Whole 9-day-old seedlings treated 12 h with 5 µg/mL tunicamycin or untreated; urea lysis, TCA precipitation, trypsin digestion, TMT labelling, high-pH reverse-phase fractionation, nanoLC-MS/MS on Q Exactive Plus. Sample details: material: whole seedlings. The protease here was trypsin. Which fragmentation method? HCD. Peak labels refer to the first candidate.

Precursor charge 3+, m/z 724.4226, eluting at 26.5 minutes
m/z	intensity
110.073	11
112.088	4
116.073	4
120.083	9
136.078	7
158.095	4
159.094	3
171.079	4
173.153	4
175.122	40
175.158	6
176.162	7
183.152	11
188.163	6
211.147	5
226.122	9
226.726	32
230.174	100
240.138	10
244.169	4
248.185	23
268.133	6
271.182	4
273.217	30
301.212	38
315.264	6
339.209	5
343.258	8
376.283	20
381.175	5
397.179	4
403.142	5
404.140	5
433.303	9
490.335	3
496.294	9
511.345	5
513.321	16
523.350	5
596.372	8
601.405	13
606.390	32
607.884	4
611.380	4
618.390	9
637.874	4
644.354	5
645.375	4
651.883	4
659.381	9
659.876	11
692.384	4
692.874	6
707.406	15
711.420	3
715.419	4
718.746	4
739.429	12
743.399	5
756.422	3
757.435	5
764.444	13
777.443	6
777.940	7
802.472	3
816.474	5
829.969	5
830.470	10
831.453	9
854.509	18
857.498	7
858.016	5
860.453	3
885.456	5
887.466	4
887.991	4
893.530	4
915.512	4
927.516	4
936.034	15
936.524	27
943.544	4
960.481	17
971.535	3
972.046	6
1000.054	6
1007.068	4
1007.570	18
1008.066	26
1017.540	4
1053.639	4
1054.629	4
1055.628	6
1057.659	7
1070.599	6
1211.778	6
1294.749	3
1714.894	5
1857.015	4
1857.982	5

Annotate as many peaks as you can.
mz,ion
175.122,y1+
513.321,y4+
644.354,y5+
757.435,y6+
854.509,y7+
1211.778,y8+
606.390,y8++
707.406,y10++
887.466,y13++
936.034,y14++
301.212,b1+
511.345,b3+
960.481,b7+
659.381,b8++
764.444,b10++
829.969,b11++
158.095,y1-NH3+
271.182,y2-NH3+
496.294,y4-NH3+
927.516,y14-NH3++
273.217,a1+
718.746,precursor-NH3+++
339.209,int(PQI)
112.088,immonium R-NH3
230.174,intact tag
659.876,b8++ isotope
936.524,y14++ isotope

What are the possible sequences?
[+229.1629]-APISC[+57.0215]SDK[+229.1629]PLMPQIR
Certainty: very strong, 99%

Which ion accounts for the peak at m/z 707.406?
m/z 707.406 is y10++: the last 10 residues (SDKPLMPQIR), charge 2+.

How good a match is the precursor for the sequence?
Computed m/z 724.4075, giving +20.8 ppm error.